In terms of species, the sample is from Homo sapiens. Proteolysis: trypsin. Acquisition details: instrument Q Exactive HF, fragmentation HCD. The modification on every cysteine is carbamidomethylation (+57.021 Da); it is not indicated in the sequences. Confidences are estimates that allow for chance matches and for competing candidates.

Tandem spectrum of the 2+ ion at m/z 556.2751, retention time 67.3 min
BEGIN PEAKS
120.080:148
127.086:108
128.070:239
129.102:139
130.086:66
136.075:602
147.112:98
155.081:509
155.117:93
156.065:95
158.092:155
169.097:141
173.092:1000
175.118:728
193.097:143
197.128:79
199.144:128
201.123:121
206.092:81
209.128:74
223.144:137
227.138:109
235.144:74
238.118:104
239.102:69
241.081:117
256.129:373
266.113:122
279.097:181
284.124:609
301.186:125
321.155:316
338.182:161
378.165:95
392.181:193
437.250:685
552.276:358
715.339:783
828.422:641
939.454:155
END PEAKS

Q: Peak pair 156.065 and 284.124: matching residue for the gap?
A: The peaks are 128.059 apart, matching glutamine (Q) with residue mass 128.059.

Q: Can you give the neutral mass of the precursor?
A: From (m/z − 1.00728) × 2 we get 1110.536 Da.

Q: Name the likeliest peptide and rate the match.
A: (+26)-EQIYDVYR
P(correct): 90%

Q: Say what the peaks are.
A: 128.070 a1; 136.075 Imm-Y; 156.065 b1; 158.092 y1-17; 175.118 y1; 256.129 a2; 266.113 b2-18; 279.097 internal YD; 284.124 b2; 321.155 y2-17; 338.182 y2; 378.165 internal YDV; 392.181 internal IYD; 437.250 y3; 552.276 y4; 715.339 y5; 828.422 y6; 939.454 y7-17

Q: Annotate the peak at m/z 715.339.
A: mz=715.339; ion=y5; description=the last 5 residues (YDVYR), charge 1+